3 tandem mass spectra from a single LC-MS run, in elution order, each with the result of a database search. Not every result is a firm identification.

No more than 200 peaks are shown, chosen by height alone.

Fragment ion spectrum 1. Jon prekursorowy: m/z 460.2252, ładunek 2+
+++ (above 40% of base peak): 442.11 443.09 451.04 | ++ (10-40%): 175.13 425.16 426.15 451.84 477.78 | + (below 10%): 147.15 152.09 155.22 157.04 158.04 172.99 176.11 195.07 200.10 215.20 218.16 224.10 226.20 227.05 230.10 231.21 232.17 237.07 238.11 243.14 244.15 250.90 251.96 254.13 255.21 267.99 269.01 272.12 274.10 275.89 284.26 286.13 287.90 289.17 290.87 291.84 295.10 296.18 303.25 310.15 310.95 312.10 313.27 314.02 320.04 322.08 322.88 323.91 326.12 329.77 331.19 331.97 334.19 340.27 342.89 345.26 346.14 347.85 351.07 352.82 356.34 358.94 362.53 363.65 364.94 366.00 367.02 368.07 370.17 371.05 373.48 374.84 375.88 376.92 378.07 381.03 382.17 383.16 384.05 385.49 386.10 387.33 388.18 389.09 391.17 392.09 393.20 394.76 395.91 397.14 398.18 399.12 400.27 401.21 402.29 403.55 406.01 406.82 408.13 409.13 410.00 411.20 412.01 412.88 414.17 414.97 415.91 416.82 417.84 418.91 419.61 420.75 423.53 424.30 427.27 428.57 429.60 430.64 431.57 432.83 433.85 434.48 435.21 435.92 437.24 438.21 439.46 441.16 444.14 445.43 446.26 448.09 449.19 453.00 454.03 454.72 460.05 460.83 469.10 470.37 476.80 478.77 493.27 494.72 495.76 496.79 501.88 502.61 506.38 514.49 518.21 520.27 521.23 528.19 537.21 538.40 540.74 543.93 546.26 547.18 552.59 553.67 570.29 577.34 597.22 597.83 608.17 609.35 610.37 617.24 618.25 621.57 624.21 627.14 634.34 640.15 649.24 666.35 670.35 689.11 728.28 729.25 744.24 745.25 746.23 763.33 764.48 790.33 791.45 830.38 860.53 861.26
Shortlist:
* RPEM[Dioxidation]AQR [moderate]
Neutral mass: 918.436 Da
Annotated peaks:
175.13 → y1
254.13 → b2
383.16 → b3
384.05 → b3 13C
451.04 → precursor-H2O²⁺
537.21 → y4
538.40 → y4 13C
546.26 → b4
547.18 → b4 13C
617.24 → b5
618.25 → b5 13C
666.35 → y5
763.33 → y6
764.48 → y6 13C

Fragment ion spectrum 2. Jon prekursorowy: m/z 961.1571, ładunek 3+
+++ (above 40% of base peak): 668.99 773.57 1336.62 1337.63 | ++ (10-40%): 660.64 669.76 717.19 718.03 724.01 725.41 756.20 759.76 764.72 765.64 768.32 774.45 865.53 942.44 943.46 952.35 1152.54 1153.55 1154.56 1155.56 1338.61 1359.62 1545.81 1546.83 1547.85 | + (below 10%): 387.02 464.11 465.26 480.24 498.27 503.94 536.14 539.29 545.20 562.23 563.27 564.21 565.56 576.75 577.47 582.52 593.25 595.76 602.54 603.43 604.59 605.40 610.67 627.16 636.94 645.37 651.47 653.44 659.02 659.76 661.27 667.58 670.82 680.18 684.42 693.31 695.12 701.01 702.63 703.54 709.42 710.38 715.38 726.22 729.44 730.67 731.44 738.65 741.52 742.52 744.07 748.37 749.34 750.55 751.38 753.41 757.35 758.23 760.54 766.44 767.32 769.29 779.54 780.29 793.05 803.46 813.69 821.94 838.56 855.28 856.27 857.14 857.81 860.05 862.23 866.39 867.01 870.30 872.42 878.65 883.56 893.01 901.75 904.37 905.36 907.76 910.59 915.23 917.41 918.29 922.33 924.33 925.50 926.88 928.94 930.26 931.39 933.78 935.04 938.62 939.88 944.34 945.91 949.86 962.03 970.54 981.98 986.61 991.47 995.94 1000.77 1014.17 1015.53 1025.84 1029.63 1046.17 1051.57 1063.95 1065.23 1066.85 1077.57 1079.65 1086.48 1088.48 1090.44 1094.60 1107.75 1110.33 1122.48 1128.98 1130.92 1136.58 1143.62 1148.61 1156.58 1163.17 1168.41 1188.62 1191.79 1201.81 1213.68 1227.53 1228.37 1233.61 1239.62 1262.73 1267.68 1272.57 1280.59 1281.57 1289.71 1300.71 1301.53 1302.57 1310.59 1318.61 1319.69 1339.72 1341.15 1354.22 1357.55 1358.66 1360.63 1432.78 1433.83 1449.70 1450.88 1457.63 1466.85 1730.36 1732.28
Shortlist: not identified
Neutral mass: 2880.449 Da

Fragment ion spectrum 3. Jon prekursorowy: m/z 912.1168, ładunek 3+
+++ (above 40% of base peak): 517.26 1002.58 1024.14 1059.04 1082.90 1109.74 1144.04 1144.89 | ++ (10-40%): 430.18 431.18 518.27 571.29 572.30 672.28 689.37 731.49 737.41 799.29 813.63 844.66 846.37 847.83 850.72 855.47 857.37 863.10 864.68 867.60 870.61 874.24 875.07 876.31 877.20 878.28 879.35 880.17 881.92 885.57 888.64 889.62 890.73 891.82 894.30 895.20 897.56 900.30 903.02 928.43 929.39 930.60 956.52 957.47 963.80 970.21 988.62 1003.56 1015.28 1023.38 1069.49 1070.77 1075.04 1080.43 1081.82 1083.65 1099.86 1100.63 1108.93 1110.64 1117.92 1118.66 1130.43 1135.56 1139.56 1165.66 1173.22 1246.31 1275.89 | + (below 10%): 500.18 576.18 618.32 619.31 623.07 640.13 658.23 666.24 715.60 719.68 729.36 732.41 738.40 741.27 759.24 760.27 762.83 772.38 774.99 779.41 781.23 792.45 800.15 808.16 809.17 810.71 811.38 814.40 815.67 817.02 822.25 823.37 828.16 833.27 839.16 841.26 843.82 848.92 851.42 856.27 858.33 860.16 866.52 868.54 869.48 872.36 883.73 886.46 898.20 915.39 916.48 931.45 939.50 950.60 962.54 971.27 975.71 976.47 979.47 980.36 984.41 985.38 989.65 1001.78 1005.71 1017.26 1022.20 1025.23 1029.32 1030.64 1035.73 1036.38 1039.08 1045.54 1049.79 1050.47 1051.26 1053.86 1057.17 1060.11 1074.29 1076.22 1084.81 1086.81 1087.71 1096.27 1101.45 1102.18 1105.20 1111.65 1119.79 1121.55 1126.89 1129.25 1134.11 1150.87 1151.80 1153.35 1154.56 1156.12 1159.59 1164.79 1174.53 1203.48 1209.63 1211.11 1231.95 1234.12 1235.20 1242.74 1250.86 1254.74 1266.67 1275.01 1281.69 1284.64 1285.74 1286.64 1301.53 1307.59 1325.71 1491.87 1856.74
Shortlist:
* GEAELASTDPVTIEAEELFITSPEGK with an M+1 precursor [strong]
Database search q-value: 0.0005
Neutral mass: 2733.329 Da (M+1 peak)
Annotated peaks:
430.18 → y4
431.18 → y4 13C
517.26 → y5
518.27 → y5 13C
571.29 → b6
618.32 → y6
658.23 → b7
731.49 → y7
732.41 → y7 13C
741.27 → b8-H2O
759.24 → b8
874.24 → b9
875.07 → b9 13C
881.92 → y16²⁺
928.43 → b18²⁺
1117.92 → y21²⁺
1284.64 → b13
1285.74 → b13 13C

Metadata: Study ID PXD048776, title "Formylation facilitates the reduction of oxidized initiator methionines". The sample was prepared from Escherichia coli. The study asks how formylation or acetylation of initiator methionines affects their oxidation and their enzymatic reduction by methionine sulfoxide reductases. These two runs appear to be in vitro assays of a formylated MobB N-terminal substrate reduced by MsrA or by MsrB. Conditions of this sample: method: C18 nanoLC, Orbitrap Fusion Lumos, positive mode, DDA CID. The peptides come from proteins digested with trypsin. The spectra were recorded with CID fragmentation. Fragment m/z values are accurate only to about 0.5.